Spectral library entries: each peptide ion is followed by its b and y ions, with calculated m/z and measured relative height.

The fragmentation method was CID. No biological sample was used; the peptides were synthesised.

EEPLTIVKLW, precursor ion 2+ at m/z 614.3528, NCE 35
205.10|900 y1,
259.09|800 b2,
318.18|800 y2,
446.28|2500 y3,
469.23|300 b4,
485.31|9999 y8^2+,
512.31|300 b9^2+,
545.34|3999 y4,
549.83|100 y9^2+,
570.28|500 b5,
658.43|2400 y5,
683.36|500 b6,
759.48|1700 y6,
782.43|700 b7,
872.56|100 y7,
910.52|400 b8,
969.61|1899 y8,
1023.61|1100 b9

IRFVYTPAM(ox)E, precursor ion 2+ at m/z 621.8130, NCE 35
270.19|300 b2,
295.10|1100 y2,
366.13|200 y3,
417.26|200 b3,
463.19|8598 y4,
474.77|300 b8^2+,
516.33|1800 b4,
548.29|2800 b9^2+,
564.23|4099 y5,
565.27|900 y9^2+,
679.39|4399 b5,
727.30|1200 y6,
780.44|9999 b6,
826.37|100 y7,
948.53|1999 b8,
973.43|700 y8,
1095.57|500 b9

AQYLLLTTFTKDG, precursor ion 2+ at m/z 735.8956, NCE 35
319.16|1100 y3,
363.17|900 b3,
385.19|200 y7^2+,
420.21|1000 y4,
441.73|200 y8^2+,
476.25|1200 b4,
498.27|200 y9^2+,
554.82|200 y10^2+,
567.28|1700 y5,
589.33|3000 b5,
636.35|1200 y11^2+,
640.87|1500 b11^2+,
668.33|1899 y6,
698.38|9999 b12^2+,
700.38|900 y12^2+,
702.42|6201 b6,
769.37|3300 y7,
803.47|1600 b7,
882.46|2800 y8,
904.51|800 b8,
995.54|2199 y9,
1051.58|700 b9,
1108.62|1100 y10,
1152.63|1600 b10,
1271.69|1899 y11,
1280.72|1700 b11

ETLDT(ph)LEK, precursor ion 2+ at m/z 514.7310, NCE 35
147.11|700 y1,
231.10|300 b2,
276.16|1500 y2,
285.63|500 y4^2+,
343.14|400 y5^2+,
344.18|9999 b3,
389.24|800 y3,
399.69|3300 y6^2+,
450.21|1200 y7^2+,
459.21|500 b4,
570.25|4799 y4,
685.28|4499 y5,
753.31|200 b6,
798.36|1500 y6,
882.35|300 b7,
899.41|100 y7

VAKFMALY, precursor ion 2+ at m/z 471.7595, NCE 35
171.11|602 b2,
182.08|6025 y1,
295.17|1205 y2,
299.21|1084 b3,
324.68|361 b6^2+,
366.20|1326 y3,
381.22|3252 b7^2+,
386.71|843 y6^2+,
422.23|361 y7^2+,
446.28|361 b4,
497.24|120 y4,
577.32|1205 b5,
644.31|602 y5,
648.35|1566 b6,
761.44|9999 b7,
772.41|2651 y6,
843.44|361 y7

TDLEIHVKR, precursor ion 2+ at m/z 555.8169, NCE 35
175.12|800 y1,
217.08|400 b2,
270.17|300 y4^2+,
303.21|900 y2,
326.72|700 y5^2+,
330.17|600 b3,
391.24|400 y6^2+,
402.28|1200 y3,
447.78|9999 y7^2+,
459.21|1400 b4,
468.76|100 b8^2+,
505.29|700 y8^2+,
539.34|5200 y4,
572.29|300 b5,
652.43|2800 y5,
709.35|1300 b6,
781.47|1700 y6,
808.42|1300 b7,
894.55|700 y7,
936.51|700 b8

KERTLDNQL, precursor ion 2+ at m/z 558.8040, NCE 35
258.14|179 b2,
260.16|536 y2,
372.21|714 b6^2+,
374.20|2322 y3,
414.25|1071 b3,
429.23|2856 b7^2+,
489.23|179 y4,
493.26|9818 b8^2+,
494.76|357 y8^2+,
515.29|536 b4,
628.38|1608 b5,
703.36|357 y6,
743.40|9999 b6,
857.45|2142 b7,
859.46|1608 y7,
985.51|179 b8,
988.51|1964 y8

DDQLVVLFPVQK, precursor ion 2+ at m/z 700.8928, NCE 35
275.17|200 y2,
359.12|400 b3,
471.29|9999 y4,
472.20|2900 b4,
571.27|3798 b5,
585.87|300 y10^2+,
618.36|7699 y5,
670.34|3200 b6,
731.45|3501 y6,
783.42|5600 b7,
830.51|6298 y7,
929.58|2400 y8,
930.49|8900 b8,
1027.55|100 b9,
1042.67|400 y9,
1126.61|400 b10,
1254.67|1000 b11

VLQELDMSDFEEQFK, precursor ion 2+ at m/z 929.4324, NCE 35
294.18|600 y2,
341.22|700 b3,
422.24|700 y3,
470.26|1300 b4,
471.71|300 y7^2+,
551.28|2199 y4,
580.75|100 y9^2+,
583.34|2099 b5,
680.33|3300 y5,
694.81|200 y11^2+,
698.37|2400 b6,
823.36|4899 y13^2+,
827.39|2800 y6,
829.41|3501 b7,
879.90|1300 y14^2+,
916.44|1999 b8,
942.42|4099 y7,
1029.45|8700 y8,
1031.47|1400 b9,
1160.49|5698 y9,
1178.54|1600 b10,
1275.52|9999 y10,
1307.58|1400 b11,
1388.60|2900 y11,
1436.62|1000 b12,
1517.65|1999 y12,
1564.68|1400 b13,
1645.71|200 y13,
1711.75|1500 b14

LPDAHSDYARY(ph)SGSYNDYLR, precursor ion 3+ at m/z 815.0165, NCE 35
288.20|600 y2,
326.17|800 b3,
340.67|200 y5^2+,
397.21|400 b4,
422.20|200 y6^2+,
450.20|100 b8^2+,
451.27|3501 y3,
465.72|100 y7^2+,
485.72|100 b9^2+,
534.27|1400 b5,
537.75|200 y9^2+,
563.77|400 b10^2+,
566.29|700 y4,
621.30|400 b6,
659.26|300 y10^2+,
680.34|2199 y5,
685.28|1000 b11^2+,
728.80|3501 b12^2+,
736.33|2800 b7,
737.31|1800 y11^2+,
757.31|1500 b13^2+,
772.83|2099 y12^2+,
800.83|900 b14^2+,
843.40|1300 y6,
854.36|4499 y13^2+,
882.36|900 b15^2+,
899.39|2099 b8,
911.88|1800 y14^2+,
930.43|1300 y7,
939.38|500 b16^2+,
955.39|9999 y15^2+,
970.43|500 b9,
987.45|2700 y8,
996.89|4099 b17^2+,
1023.92|5400 y16^2+,
1059.44|4899 y17^2+,
1074.49|1400 y9,
1078.42|800 b18^2+,
1116.95|6298 y18^2+,
1126.53|400 b10,
1134.97|1400 b19^2+,
1165.48|1500 y19^2+,
1317.51|300 y10,
1369.56|200 b11,
1456.59|100 b12

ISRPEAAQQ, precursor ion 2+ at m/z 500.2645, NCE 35
147.08|1400 y1,
201.12|200 b2,
275.14|700 y2,
346.17|900 y3,
357.22|3100 b3,
417.21|500 y4,
427.23|2900 b8^2+,
443.72|300 y8^2+,
454.28|400 b4,
583.32|700 b5,
643.30|2400 y6,
654.36|1899 b6,
725.39|3999 b7,
799.41|400 y7,
853.45|9999 b8,
886.44|300 y8

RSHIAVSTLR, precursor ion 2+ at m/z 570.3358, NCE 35
175.12|3750 y1,
244.14|1250 b2,
283.16|1250 b5^2+,
288.20|625 y2,
332.70|2500 b6^2+,
381.20|1250 b3,
389.25|625 y3,
426.74|625 b8^2+,
448.77|1875 y8^2+,
476.28|1875 y4,
483.28|1250 b9^2+,
492.29|1250 y9^2+,
494.28|1875 b4,
565.32|1250 b5,
575.35|1250 y5,
646.39|5000 y6,
664.39|5624 b6,
751.42|1250 b7,
759.47|3750 y7,
852.47|3125 b8,
896.53|6874 y8,
965.55|9999 b9,
983.56|8124 y9